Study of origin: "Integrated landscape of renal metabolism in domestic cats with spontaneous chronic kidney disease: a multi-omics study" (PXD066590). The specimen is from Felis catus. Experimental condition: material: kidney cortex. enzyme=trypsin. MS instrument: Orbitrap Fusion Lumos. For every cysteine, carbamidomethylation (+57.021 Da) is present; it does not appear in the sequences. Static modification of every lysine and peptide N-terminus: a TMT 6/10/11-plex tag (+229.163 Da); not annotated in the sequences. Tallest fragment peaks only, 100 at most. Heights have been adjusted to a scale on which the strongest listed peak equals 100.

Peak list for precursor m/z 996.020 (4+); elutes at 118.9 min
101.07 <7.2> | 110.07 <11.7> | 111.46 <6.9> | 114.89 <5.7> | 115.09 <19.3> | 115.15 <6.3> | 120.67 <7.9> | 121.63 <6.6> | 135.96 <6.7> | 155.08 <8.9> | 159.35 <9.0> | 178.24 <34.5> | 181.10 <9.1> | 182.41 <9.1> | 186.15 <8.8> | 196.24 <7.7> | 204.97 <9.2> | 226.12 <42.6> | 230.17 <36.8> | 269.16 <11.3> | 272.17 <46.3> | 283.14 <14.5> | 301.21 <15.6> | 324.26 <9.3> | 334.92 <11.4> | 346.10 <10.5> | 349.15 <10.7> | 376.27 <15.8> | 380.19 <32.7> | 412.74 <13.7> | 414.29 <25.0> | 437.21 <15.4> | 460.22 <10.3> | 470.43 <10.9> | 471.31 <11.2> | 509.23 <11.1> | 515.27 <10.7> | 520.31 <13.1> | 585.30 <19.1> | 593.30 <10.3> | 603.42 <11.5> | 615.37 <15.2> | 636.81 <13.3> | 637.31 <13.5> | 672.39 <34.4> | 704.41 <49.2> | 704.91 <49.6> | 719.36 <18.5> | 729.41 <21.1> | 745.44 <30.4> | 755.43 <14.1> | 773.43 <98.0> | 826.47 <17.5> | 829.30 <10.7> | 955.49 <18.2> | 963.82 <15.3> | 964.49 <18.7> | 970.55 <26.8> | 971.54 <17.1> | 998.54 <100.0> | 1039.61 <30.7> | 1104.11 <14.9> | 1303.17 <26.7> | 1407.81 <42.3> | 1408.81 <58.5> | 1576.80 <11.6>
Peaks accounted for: {"272.17": "y2 +PR", "585.30": "y5 +PSE", "1039.61": "y7 +PK", "520.31": "y7++", "1407.81": "y11", "704.41": "y11++", "301.21": "b1 +A", "414.29": "b2 +L", "471.31": "b3 +G", "615.37": "b5 +GS", "672.39": "b6 +G", "773.43": "b7 +T", "998.54": "b9 +PQ", "755.43": "b7-H2O", "745.44": "a7", "970.55": "a9", "283.14": "int. QPG", "380.19": "int. PQPG", "437.21": "int. PGPQG", "509.23": "int. PQGPE", "101.07": "imm Q", "230.17": "tag ion", "704.91": "y11++ 13C", "1408.81": "y11 13C"}
Assignment: ALGGSGTPQPGPQGPEDAGEEAVLEPASLPKPSEPR - 90%
PTMs: only the fixed ones
Theoretical neutral mass: 3980.0533 Da
Matched intensity: 59%
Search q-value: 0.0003
Protein's organism: Felis catus
Observed mass: 3980.051 Da
Order taken from the database: G4-S5, P8-Q9, P10-E25, P26-L29, P30-K31, P32-E34, P35-R36